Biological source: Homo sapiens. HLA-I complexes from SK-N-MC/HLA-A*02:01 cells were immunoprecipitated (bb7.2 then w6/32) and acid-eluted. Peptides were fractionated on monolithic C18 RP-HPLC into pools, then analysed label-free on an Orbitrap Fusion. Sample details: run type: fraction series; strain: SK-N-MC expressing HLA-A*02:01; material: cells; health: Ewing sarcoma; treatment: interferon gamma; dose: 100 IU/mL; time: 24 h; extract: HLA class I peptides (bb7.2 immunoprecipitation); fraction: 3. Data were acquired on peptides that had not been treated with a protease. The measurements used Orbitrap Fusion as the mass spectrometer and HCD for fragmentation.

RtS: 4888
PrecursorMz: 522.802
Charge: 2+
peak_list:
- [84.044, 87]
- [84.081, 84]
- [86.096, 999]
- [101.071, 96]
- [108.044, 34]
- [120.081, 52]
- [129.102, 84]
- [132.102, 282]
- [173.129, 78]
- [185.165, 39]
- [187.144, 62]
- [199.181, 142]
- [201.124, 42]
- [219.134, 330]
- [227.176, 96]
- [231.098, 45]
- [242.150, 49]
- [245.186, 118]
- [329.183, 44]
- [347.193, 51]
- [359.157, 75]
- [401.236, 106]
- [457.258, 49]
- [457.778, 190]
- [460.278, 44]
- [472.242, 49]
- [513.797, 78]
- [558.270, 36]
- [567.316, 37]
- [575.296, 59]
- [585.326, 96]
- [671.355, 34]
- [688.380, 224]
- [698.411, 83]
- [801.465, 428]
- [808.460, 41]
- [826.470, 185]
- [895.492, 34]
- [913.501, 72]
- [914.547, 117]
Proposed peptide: AGTELLLQSL (60%); or LLTEQLQSL (30%)
The fragments do not clearly separate these candidates.
Measured neutral mass: 1043.589 Da
Marked peaks, assuming the first:
132.102 → y(1)
219.134 → y(2)
347.193 → y(3)
460.278 → y(4)
359.157 → b(4)
472.242 → b(5)
585.326 → b(6)
698.411 → b(7)
826.470 → b(8)
913.501 → b(9)
201.124 → y(2)-H2O
329.183 → y(3)-H2O
567.316 → b(6)-H2O
808.460 → b(8)-H2O
895.492 → b(9)-H2O
101.071 → a(2)
513.797 → precursor-H2O++
199.181 → internal LL-CO
227.176 → internal LL
231.098 → internal TE
242.150 → internal LQ
84.044 → imm E-H2O
86.096 → imm L/I
Apparently also in the isolation window: KQFGNILIL/2 at m/z 523.32, with y(2) 245.186, b(5) 575.296, b(6) 688.380, b(7) 801.465, b(8) 914.547